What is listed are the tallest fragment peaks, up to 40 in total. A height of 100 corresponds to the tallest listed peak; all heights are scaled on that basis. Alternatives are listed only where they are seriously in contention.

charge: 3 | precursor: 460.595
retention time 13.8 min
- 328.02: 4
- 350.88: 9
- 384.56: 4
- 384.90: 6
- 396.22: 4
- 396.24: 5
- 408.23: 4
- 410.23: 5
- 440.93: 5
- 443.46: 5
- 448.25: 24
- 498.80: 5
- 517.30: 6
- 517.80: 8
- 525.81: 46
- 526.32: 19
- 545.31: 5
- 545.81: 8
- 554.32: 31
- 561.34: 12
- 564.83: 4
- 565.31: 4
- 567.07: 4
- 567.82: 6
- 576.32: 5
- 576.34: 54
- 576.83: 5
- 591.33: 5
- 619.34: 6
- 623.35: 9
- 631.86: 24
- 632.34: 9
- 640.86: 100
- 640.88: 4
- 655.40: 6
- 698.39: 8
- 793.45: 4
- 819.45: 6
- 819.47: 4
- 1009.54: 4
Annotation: 448.25 = y(4), 561.34 = y(5), 698.39 = y(6), 525.81 = y(9)^2, 350.88 = y(9)^3, 576.34 = y(10)^2, 384.56 = y(10)^3, 640.86 = y(11)^2, 819.45 = b(7), 410.23 = b(7)^2, 517.30 = y(9)-NH3^2, 567.82 = y(10)-NH3^2, 631.86 = y(11)-H2O^2, 632.34 = y(11)-NH3^2, 565.31 = b(5)-H2O, 384.90 = y(10)^3 M+1
Interpretation: VETPRVHISSVR [confident]
PTMs: none
Elemental formula: C59H102N20O18
Monoisotopic mass: 1378.7681 Da
Bond coverage: 6 of 11
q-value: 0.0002
Source protein: Neurofilament light polypeptide (Nefl, P08551)
Precursor neutral mass: 1378.763 Da
Residues the ladder does not order: P4-V6, S9-R12

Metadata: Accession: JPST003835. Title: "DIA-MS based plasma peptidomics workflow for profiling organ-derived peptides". The sample material stems from Mus musculus. The sample: material: cerebellum; extract: endogenous peptide extract. The peptides were measured without protease digestion. Source instrument: timsTOF HT.